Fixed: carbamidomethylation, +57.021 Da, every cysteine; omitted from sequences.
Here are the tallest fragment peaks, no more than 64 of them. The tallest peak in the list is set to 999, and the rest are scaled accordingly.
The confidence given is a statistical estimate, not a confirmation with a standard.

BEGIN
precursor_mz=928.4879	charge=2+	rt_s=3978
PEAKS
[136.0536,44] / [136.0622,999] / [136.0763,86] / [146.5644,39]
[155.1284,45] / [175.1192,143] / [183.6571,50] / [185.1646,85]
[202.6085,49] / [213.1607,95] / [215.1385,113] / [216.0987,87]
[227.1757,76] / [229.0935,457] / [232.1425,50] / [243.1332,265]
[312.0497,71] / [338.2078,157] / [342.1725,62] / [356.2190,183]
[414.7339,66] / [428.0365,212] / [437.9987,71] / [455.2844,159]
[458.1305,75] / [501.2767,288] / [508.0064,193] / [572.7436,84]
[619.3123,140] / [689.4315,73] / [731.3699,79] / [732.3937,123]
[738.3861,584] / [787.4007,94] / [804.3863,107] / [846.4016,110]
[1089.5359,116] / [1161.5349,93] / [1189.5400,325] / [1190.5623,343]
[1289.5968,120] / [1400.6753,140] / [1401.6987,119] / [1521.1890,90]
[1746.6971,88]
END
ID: EILVLVDEVDEEGAIGR - 50%; EILVIVDEVDEEGAIGR - 50%
Assignments for the leading candidate: y1 +R 175.1192; y2 +G 232.1425; y7 731.3699; y8 +D 846.4016; y11 +DEV 1189.5400; y13 +LV 1401.6987; b2 +EI 243.1332; b3 +L 356.2190; b4 +V 455.2844; b3-H2O 338.2078; a2 215.1385

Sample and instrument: Runs appear to be phosphoproteomic analyses (HAMMOC phosphopeptide enrichment) of Klebsiella pneumoniae and a magA-related sample. enzyme=trypsin.